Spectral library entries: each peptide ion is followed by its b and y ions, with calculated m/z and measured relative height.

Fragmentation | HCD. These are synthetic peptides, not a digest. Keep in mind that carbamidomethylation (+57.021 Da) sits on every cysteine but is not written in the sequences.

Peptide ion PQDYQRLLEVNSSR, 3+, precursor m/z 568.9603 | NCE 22
226.119/15.6 <b2>
451.230/4.4 <b7^2+>
463.226/3.8 <y4>
507.772/14.2 <b8^2+>
562.294/8.7 <y5>
572.293/12.2 <b9^2+>
682.868/7.5 <y11^2+>
691.337/6.2 <y6>
740.381/100.0 <y12^2+>
804.410/46.3 <y13^2+>
804.421/46.3 <y7>

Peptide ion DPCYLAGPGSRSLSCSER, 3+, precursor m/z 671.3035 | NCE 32
175.119/6.9 <y1>
213.087/6.7 <b2>
373.118/31.5 <b3>
497.740/0.6 <y8^2+>
536.181/11.2 <b4>
541.256/1.2 <y9^2+>
551.224/0.3 <y4>
569.767/0.6 <y10^2+>
618.294/17.9 <y11^2+>
646.804/68.3 <y12^2+>
649.265/9.2 <b5>
682.323/100.0 <y13^2+>
720.302/4.5 <b6>
738.865/98.7 <y14^2+>
751.340/1.2 <y6>
777.324/1.4 <b7>
820.396/74.0 <y15^2+>
838.372/2.7 <y7>
900.412/42.7 <y16^2+>
948.938/0.4 <y17^2+>

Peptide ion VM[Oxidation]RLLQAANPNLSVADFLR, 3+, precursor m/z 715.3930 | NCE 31
175.119/14.5 <y1>
288.203/4.4 <y2>
379.223/12.4 <b6^2+>
403.212/3.5 <b3>
414.742/21.6 <b7^2+>
435.271/24.3 <y3>
450.260/11.1 <b8^2+>
507.282/14.4 <b9^2+>
516.296/3.4 <b4>
550.298/20.4 <y4>
555.808/16.0 <b10^2+>
566.311/51.1 <y10^2+>
612.830/6.4 <b11^2+>
621.336/61.6 <y5>
623.333/6.4 <y11^2+>
629.380/14.5 <b5>
669.372/14.5 <b12^2+>
712.888/3.0 <b13^2+>
720.404/44.3 <y6>
757.439/17.0 <b6>
807.436/100.0 <y7>
828.476/14.5 <b7>
899.513/32.9 <b8>
920.520/47.0 <y8>
1013.556/73.9 <b9>
1034.563/21.9 <y9>
1131.616/51.1 <y10>
1245.659/9.3 <y11>